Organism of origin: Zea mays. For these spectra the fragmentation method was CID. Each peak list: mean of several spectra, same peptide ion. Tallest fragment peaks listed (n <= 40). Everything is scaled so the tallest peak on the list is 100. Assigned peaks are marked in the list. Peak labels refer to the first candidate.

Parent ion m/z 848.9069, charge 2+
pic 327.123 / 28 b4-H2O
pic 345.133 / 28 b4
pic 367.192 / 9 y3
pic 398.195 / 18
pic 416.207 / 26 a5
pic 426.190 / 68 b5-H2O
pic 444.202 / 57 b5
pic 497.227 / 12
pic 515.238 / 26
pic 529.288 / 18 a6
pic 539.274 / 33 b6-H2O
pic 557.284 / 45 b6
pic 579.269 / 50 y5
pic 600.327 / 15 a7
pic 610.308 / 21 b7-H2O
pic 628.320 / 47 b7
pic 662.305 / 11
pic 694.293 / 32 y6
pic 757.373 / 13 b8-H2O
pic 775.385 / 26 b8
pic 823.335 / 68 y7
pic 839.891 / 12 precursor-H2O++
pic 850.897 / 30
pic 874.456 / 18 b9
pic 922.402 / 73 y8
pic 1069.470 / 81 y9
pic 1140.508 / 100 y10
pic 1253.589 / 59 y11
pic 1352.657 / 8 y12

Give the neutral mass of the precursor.
(m/z − 1.00728) × 2 = 1695.799 Da.

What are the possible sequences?
GGETVIAFVEDPDGYK 99%

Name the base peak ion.
Ion y10 is the peak at m/z 1140.508: the last 10 residues (AFVEDPDGYK), charge 1+.

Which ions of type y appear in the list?
y3, y5, y6, y7, y8, y9, y10, y11 and y12.

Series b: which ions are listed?
b4, b5, b6, b7, b8 and b9.

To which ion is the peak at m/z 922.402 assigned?
The peak at m/z 922.402 is assigned to y8, which represents the last 8 residues (VEDPDGYK), charge 1+.